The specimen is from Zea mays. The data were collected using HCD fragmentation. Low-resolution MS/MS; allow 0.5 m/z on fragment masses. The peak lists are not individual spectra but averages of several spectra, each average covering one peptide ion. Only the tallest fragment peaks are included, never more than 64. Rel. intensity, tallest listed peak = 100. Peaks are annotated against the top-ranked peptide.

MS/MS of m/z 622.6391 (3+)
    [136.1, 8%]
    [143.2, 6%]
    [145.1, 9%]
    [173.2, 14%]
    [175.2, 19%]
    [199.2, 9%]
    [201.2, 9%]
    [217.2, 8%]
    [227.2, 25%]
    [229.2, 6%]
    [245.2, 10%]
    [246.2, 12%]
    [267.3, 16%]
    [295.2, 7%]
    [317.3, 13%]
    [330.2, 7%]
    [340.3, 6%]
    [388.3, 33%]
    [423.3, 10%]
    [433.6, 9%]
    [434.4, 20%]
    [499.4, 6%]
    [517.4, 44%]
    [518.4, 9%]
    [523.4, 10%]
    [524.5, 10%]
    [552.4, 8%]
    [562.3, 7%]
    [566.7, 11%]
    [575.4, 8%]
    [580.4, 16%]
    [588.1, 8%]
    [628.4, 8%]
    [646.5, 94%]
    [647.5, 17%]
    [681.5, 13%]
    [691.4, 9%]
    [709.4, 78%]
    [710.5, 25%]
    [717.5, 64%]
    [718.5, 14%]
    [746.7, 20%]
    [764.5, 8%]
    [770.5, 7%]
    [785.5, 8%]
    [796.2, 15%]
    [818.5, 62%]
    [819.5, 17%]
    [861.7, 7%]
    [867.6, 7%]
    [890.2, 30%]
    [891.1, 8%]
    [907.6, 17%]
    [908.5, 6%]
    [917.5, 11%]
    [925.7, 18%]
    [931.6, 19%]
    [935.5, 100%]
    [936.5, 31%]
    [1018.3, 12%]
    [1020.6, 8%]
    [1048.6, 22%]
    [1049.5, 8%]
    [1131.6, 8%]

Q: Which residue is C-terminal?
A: It is arginine (R).

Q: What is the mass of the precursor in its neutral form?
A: The calculation (m/z − 1.00728) × 3 returns 1864.895 Da.

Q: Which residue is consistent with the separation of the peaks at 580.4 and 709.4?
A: The difference is 129.0, which corresponds to glutamate (E), residue mass 129.0.

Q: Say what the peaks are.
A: 175.2 (y1), 246.2 (y2), 317.3 (y3), 388.3 (y4), 517.4 (y5), 646.5 (y6), 818.5 (y8), 931.6 (y9), 217.2 (b3^2+), 580.4 (b4), 709.4 (b5), 935.5 (b7), 1048.6 (b8), 575.4 (b9^2+), 229.2 (y2-NH3), 499.4 (y5-H2O), 628.4 (y6-H2O), 562.3 (b4-H2O), 691.4 (b5-H2O), 917.5 (b7-H2O), 1131.6 (b9-H2O), 552.4 (a4), 907.6 (a7), 717.5 (y7 or y13^2+), 518.4 (y5 isotope), 647.5 (y6 isotope), 710.5 (b5 isotope), 819.5 (y8 isotope), 936.5 (b7 isotope), 1049.5 (b8 isotope)

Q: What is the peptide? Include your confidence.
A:
1) ERFFEPELTAEEAAAR	99%

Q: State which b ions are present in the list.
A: b3, b4, b5, b7, b8 and b9.